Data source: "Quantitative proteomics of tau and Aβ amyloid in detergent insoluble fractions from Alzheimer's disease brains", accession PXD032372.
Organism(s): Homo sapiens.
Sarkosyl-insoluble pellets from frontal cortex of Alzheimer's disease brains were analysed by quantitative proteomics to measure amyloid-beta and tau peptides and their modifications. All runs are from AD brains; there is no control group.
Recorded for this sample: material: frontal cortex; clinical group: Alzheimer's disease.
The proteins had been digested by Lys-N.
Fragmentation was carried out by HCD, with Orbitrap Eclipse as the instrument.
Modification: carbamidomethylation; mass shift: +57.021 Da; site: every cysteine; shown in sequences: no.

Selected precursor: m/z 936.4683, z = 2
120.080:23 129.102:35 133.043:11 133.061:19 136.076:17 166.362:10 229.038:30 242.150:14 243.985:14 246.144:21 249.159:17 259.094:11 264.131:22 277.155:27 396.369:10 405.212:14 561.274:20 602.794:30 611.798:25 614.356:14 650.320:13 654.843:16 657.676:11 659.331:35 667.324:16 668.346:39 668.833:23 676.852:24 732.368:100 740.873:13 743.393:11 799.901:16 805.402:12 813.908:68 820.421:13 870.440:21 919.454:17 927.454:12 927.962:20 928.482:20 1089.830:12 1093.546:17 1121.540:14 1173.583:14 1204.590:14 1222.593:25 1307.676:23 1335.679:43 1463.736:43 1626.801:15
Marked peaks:
133.061	y1 +N
246.144	y2 +L
614.356	b5
743.393	b6 +E
1121.540	b9 +ACF
561.274	b9++
1222.593	b10 +T
611.798	b10++
1335.679	b11 +L
668.346	b11++
1463.736	b12 +Q
732.368	b12++
1626.801	b13 +Y
813.908	b13++
870.440	b14++ +L
1204.590	b10-H2O
602.794	b10-H2O++
659.331	b11-H2O++
805.402	b13-NH3++
1093.546	a9
1307.676	a11
927.454	parent-H2O++
927.962	parent-NH3++
242.150	internal-LQ
249.159	internal-YL-CO
259.094	internal-EE
277.155	internal-YL
405.212	internal-LQY
120.080	imm. F
133.043	imm. C(cam)
136.076	imm. Y
Peptide: KRSIEEACFTLQYLN, 99%
Mods: only the fixed ones | Molecular formula: C82H130N22O26S | Precursor error: -1.4 ppm | Share of listed intensity explained: 70% | Backbone bonds with an ion: 8 of 14 | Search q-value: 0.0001 | Observed mass: 1870.922 Da